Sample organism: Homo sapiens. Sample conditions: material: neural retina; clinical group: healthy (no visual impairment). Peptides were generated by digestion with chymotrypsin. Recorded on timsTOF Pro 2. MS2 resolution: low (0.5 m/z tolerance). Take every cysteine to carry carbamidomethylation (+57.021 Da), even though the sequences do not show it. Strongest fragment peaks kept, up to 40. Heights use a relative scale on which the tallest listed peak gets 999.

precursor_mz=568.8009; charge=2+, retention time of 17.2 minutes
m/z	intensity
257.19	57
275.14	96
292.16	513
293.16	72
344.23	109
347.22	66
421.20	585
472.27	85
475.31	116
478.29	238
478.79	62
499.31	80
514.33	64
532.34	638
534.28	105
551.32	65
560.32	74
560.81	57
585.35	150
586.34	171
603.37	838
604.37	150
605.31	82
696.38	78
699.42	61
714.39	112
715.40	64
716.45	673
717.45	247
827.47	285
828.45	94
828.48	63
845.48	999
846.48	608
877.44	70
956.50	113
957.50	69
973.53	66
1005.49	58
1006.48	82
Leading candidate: YQELAGKSQL
Conf.: 0.99
Other possibilities: none
Mass error: -0.1 ppm; Matched intensity: 86%; Backbone bonds with an ion: 9 of 9; Source protein: Interphotoreceptor matrix proteoglycan 1 (IMPG1, Q17R60); Location: 259-268; Taxon: Homo sapiens; Residues whose order the peaks leave open: none
Peak identities:
- 275.14: b2-NH3
- 292.16: b2
- 347.22: y3
- 421.20: b3
- 475.31: y4
- 478.29: y9-H2O²⁺
- 514.33: y5-H2O
- 532.34: y5
- 534.28: b4
- 585.35: y6-H2O
- 586.34: y6-NH3
- 603.37: y6
- 604.37: y6 M+1
- 605.31: b5
- 699.42: y7-NH3
- 716.45: y7
- 717.45: y7 M+1
- 827.47: y8-H2O
- 845.48: y8
- 846.48: y8 M+1
- 877.44: b8
- 956.50: y9-NH3
- 957.50: y9-NH3 M+1
- 973.53: y9
- 1005.49: b9